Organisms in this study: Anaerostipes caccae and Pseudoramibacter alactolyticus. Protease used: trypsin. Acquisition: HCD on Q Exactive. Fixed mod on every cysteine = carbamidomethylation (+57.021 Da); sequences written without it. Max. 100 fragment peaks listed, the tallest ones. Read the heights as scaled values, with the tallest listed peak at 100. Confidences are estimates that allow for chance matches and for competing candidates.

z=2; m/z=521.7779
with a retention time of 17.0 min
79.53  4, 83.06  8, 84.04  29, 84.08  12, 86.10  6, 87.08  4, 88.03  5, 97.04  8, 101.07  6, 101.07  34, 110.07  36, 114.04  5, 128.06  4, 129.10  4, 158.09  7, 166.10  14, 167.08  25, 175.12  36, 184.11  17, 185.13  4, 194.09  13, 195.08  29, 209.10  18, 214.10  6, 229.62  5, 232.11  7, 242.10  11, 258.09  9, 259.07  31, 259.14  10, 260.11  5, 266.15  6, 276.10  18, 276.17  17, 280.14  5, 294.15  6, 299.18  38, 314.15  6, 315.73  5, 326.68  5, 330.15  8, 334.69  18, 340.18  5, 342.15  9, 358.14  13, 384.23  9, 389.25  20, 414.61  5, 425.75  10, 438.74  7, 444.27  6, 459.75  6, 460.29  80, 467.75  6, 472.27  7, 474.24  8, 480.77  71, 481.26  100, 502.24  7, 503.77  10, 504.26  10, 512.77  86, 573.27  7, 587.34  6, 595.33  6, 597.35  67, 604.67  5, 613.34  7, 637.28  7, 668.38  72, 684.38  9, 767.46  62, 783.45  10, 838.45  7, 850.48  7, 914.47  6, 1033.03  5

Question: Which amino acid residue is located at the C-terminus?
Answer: Arginine (R)

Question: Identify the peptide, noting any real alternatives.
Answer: QM(ox)VAHALTR
Confidence: 0.99

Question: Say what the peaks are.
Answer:
84.04,Imm-Q-NH3
86.10,Imm-L/I
101.07,a1
110.07,Imm-H
158.09,y1-NH3
175.12,y1
185.13,internal AL
209.10,internal AH
258.09,b2-H2O
259.07,b2-NH3
259.14,y2-NH3
276.10,b2
276.17,y2
280.14,internal AHA
299.18,y5++
334.69,y6++
358.14,b3-NH3
384.23,y7++
389.25,y3
460.29,y4
512.77,precursor-H2O++
597.35,y5
637.28,b6-NH3
668.38,y6
767.46,y7
850.48,y8-CH4SO

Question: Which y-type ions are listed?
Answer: y1, y2, y3, y4, y5, y6 and y7.

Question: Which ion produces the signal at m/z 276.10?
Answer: Assignment for m/z 276.10: b2, i.e. the first 2 residues (QM), charge 1+.